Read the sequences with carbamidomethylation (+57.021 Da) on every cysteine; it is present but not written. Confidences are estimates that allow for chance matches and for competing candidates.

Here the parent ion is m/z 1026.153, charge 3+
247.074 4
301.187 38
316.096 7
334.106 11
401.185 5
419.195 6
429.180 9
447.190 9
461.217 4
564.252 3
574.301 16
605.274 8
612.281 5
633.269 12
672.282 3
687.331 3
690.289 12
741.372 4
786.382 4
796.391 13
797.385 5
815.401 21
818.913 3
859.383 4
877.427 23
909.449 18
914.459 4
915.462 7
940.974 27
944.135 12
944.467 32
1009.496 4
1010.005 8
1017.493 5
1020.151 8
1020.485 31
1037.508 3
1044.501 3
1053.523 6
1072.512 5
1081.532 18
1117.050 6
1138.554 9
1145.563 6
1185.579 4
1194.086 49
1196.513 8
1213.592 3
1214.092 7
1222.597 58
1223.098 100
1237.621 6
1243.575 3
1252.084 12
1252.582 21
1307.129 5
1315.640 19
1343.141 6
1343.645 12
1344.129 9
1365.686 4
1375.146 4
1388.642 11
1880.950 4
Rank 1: MDSLWGPGAGSHPFGVHNSRLSPDLCPGK
Reliability: firm, 99%
Other possibilities: none in contention
PTMs: only the fixed ones | Formula: C134H202N40O40S2 | Monoisotopic mass: 3075.4443 Da | Intensity explained: 76% | Cleavages seen: 15 of 28 | Order taken from the database: M1-D2, G10-S11, P13-F14, G15-S22, P23-D24, P27-K29
Ions assigned:
b2: 247.074
y3: 301.187
b3-H2O: 316.096
b3: 334.106
a4: 419.195
b4-H2O: 429.180
b4: 447.190
y4: 461.217
y5: 574.301
a5: 605.274
b5: 633.269
b6-H2O: 672.282
b6: 690.289
y7: 786.382
y15 2+: 818.913
y17 2+: 940.974
y27 3+: 944.135
y27 3+ isotope: 944.467
y18 2+: 1009.496
y18 2+ isotope: 1010.005
precursor-H2O 3+: 1020.151
precursor-NH3 3+: 1020.485
y19-NH3 2+: 1044.501
y20 2+: 1081.532
y21 2+: 1117.050
y22 2+: 1145.563
y23 2+: 1194.086
b12: 1196.513
y24-H2O 2+: 1213.592
y24-NH3 2+: 1214.092
y24 2+: 1222.597
y24 2+ isotope: 1223.098
b24-NH3 2+: 1243.575
b24 2+: 1252.084
b24 2+ isotope: 1252.582
y25-NH3 2+: 1307.129
y25 2+: 1315.640
b26 2+: 1388.642
y17: 1880.950

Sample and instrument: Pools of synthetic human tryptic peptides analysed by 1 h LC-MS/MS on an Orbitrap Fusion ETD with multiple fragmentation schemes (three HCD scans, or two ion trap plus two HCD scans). The sample: run type: standard. Fragment ions were generated by HCD. Origin: chemical peptide synthesis.